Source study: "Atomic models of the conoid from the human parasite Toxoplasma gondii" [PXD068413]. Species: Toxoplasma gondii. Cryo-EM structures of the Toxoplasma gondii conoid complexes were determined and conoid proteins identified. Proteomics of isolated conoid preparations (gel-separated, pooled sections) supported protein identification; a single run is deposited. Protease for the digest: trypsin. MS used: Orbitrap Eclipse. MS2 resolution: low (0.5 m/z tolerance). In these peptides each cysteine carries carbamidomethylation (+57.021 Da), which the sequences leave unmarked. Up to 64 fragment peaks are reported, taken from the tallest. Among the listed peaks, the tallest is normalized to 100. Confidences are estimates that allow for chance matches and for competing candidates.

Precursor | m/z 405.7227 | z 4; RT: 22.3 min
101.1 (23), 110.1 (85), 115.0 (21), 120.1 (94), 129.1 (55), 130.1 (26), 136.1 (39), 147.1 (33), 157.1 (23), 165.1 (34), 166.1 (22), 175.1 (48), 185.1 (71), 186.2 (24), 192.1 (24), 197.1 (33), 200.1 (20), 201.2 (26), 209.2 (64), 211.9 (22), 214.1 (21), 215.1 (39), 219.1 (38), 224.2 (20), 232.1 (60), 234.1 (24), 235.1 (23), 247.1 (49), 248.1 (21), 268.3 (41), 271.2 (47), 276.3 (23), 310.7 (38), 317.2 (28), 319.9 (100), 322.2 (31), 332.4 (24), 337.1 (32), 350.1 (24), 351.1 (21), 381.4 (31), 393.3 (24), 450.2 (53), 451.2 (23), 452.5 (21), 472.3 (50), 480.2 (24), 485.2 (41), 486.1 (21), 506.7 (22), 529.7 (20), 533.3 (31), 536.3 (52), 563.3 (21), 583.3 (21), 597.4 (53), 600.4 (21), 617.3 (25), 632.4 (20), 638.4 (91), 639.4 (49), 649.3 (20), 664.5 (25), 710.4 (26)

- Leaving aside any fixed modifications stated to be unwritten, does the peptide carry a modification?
  The answer is yes: oxidation on M12.

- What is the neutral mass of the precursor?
  1618.862 Da. Working: subtract the proton mass 1.00728 from the m/z, then multiply by 4.

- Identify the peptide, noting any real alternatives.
  1. LAHQLAQLQHVM[+15.9949]SK | 0.99

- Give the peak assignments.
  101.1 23 ?
110.1 85 imm. H
115.0 21 ?
120.1 94 ?
129.1 55 y_1-H2O
130.1 26 ?
136.1 39 ?
147.1 33 y_1
157.1 23 a_2
165.1 34 ?
166.1 22 ?
175.1 48 ?
185.1 71 b_2
186.2 24 ?
192.1 24 ?
197.1 33 ?
200.1 20 ?
201.2 26 ?
209.2 64 ?
211.9 22 ?
214.1 21 ?
215.1 39 ?
219.1 38 ?
224.2 20 ?
232.1 60 ?
234.1 24 y_2
235.1 23 ?
247.1 49 ?
248.1 21 ?
268.3 41 ?
271.2 47 ?
276.3 23 ?
310.7 38 ?
317.2 28 ?
319.9 100 ?
322.2 31 b_3
332.4 24 ?
337.1 32 ?
350.1 24 ?
351.1 21 ?
381.4 31 ?
393.3 24 ?
450.2 53 b_4
451.2 23 ?
452.5 21 ?
472.3 50 ?
480.2 24 y_4
485.2 41 ?
486.1 21 ?
506.7 22 ?
529.7 20 y_9++
533.3 31 ?
536.3 52 ?
563.3 21 b_5
583.3 21 ?
597.4 53 ?
600.4 21 ?
617.3 25 y_5
632.4 20 ?
638.4 91 ?
639.4 49 ?
649.3 20 ?
664.5 25 ?
710.4 26 ?

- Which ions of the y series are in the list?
  y1, y2, y4, y5 and y9.